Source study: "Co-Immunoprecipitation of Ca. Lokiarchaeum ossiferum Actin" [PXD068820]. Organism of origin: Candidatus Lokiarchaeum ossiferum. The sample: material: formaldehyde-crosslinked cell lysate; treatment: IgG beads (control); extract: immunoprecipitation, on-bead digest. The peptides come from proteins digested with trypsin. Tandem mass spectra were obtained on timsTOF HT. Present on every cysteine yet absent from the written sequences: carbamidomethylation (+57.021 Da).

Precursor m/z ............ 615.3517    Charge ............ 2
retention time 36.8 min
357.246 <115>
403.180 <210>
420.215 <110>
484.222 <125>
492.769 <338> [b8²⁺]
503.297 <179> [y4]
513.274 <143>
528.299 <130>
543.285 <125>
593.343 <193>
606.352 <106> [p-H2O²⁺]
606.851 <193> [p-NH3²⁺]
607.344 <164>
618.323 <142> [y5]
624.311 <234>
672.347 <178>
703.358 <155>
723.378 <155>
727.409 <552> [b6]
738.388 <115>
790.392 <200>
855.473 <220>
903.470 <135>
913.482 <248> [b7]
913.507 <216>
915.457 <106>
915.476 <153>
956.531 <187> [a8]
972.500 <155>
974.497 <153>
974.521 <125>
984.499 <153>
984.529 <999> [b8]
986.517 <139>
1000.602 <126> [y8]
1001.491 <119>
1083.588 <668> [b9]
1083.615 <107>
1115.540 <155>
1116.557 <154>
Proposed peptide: TQLIRDWAVK
ID confidence: firm
Chemical formula: C56H92N16O15 | Monoisotopic mass: 1228.6928 Da | Precursor mass error: -3.2 ppm | Bonds covered: 6 of 9 | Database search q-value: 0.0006 | Protein: 2-aminoethylphosphonate--pyruvate transaminase (NEF87_002045, A0ABY6HQH5) | Precursor neutral mass: 1228.689 Da